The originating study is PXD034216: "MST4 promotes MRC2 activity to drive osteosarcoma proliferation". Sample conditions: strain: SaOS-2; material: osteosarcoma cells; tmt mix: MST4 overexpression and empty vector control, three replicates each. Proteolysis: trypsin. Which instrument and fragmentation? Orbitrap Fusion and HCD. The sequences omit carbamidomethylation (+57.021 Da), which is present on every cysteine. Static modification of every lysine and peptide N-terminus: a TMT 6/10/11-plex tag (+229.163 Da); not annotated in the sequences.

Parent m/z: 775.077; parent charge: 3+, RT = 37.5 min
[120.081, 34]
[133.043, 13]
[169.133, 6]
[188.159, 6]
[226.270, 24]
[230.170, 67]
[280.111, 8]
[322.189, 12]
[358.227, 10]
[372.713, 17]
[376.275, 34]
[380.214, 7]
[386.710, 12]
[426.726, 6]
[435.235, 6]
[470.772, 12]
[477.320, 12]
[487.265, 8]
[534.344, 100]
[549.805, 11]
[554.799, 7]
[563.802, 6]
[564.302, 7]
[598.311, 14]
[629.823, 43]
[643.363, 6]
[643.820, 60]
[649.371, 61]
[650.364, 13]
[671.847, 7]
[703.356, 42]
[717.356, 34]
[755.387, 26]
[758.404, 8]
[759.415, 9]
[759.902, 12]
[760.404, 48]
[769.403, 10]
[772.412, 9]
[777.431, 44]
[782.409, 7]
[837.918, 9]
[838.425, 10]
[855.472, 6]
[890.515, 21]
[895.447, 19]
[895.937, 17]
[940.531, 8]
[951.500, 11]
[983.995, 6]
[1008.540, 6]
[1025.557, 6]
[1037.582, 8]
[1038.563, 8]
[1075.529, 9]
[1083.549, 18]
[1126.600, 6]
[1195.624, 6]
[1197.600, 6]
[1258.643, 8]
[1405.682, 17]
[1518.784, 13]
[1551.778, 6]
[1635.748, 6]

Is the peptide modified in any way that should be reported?
No modification to report.

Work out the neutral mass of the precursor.
The value is 2322.209 Da, the product of (m/z − 1.00728) and 3.

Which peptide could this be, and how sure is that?
QEREPVGTCFLQDGTK, probability 0.99

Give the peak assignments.
- 376.275: y1
- 477.320: y2
- 534.344: y3
- 649.371: y4
- 777.431: y5
- 890.515: y6
- 1037.582: y7
- 1197.600: y8
- 1551.778: y12
- 358.227: b1
- 487.265: b2
- 643.363: b3
- 322.189: b3++
- 772.412: b4
- 386.710: b4++
- 435.235: b5++
- 1025.557: b7
- 1126.600: b8
- 563.802: b8++
- 643.820: b9++
- 717.356: b10++
- 837.918: b12++
- 895.447: b13++
- 759.415: y5-H2O
- 760.404: y5-NH3
- 380.214: y5-H2O++
- 755.387: b4-NH3
- 426.726: b5-NH3++
- 951.500: b6-NH3
- 1008.540: b7-NH3
- 554.799: b8-H2O++
- 769.403: p-NH3+++
- 120.081: F immonium
- 133.043: C(cam) immonium
- 230.170: intact tag
- 564.302: b8++ isotope
- 838.425: b12++ isotope

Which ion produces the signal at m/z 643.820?
At m/z 643.820: b9++, corresponding to the first 9 residues (QEREPVGTC), charge 2+.

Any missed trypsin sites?
Number missed: 1, directly after R3.

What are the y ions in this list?
y1, y2, y3, y4, y5, y6, y7, y8 and y12.

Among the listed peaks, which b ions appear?
b1, b2, b3, b4, b5, b7, b8, b9, b10, b12 and b13.